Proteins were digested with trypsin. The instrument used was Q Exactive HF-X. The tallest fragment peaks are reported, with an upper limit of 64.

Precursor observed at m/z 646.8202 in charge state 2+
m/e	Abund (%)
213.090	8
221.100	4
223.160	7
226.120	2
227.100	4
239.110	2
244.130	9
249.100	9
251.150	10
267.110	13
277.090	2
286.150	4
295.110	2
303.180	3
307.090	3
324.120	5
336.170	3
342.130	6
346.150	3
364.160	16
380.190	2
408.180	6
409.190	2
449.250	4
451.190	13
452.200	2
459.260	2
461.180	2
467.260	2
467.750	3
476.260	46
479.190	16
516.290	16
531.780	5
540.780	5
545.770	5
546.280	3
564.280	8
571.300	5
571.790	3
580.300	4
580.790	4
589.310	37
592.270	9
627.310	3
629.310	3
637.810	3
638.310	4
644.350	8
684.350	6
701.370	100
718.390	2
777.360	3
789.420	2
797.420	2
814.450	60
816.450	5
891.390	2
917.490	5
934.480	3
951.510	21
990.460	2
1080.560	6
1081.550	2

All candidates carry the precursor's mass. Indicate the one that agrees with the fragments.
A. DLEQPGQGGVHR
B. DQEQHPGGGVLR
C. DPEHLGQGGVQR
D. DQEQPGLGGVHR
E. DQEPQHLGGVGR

Final answer: C, DPEHLGQGGVQR.

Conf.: almost certain, 99%
Peak annotations: 303.180 y2+ | 459.260 y4+ | 516.290 y5+ | 644.350 y6+ | 701.370 y7+ | 814.450 y8+ | 951.510 y9+ | 476.260 y9++ | 1080.560 y10+ | 540.780 y10++ | 589.310 y11++ | 213.090 b2+ | 342.130 b3+ | 479.190 b4+ | 592.270 b5+ | 777.360 b7+ | 891.390 b9+ | 990.460 b10+ | 286.150 y2-NH3+ | 627.310 y6-NH3+ | 684.350 y7-NH3+ | 797.420 y8-NH3+ | 934.480 y9-NH3+ | 467.750 y9-NH3++ | 531.780 y10-H2O++ | 580.300 y11-H2O++ | 580.790 y11-NH3++ | 324.120 b3-H2O+ | 461.180 b4-H2O+ | 564.280 a5+ | 637.810 precursor-H2O++ | 638.310 precursor-NH3++ | 249.100 int EH-H2O | 251.150 int HL | 267.110 int EH | 346.150 int PEH-H2O | 364.160 int PEH